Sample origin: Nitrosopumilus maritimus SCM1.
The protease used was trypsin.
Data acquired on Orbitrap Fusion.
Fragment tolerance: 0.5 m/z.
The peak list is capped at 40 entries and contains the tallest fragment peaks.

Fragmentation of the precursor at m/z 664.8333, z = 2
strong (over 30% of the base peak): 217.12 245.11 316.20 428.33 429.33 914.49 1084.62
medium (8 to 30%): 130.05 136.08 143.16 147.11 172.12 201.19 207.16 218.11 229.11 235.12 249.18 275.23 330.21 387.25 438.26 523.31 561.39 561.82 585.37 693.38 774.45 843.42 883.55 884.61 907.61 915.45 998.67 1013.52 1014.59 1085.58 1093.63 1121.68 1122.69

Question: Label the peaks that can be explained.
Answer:
* 147.11 = y1
* 275.23 = y2
* 438.26 = y3
* 585.37 = y4
* 843.42 = y6
* 914.49 = y7
* 1013.52 = y8
* 1084.62 = y9
* 245.11 = b2
* 316.20 = b3
* 130.05 = y1-NH3
* 217.12 = a2
* 387.25 = a4
* 136.08 = imm Y
* 915.45 = y7 isotope
* 1014.59 = y8 isotope
* 1085.58 = y9 isotope

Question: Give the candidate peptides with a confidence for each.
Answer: {"MLAVAEEFYQK": "99%"}

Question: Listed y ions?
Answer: y1, y2, y3, y4, y6, y7, y8 and y9.

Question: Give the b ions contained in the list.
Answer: b2 and b3.

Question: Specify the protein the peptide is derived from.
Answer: Serine--tRNA ligase (serS, A9A4V3), residues 300 to 310.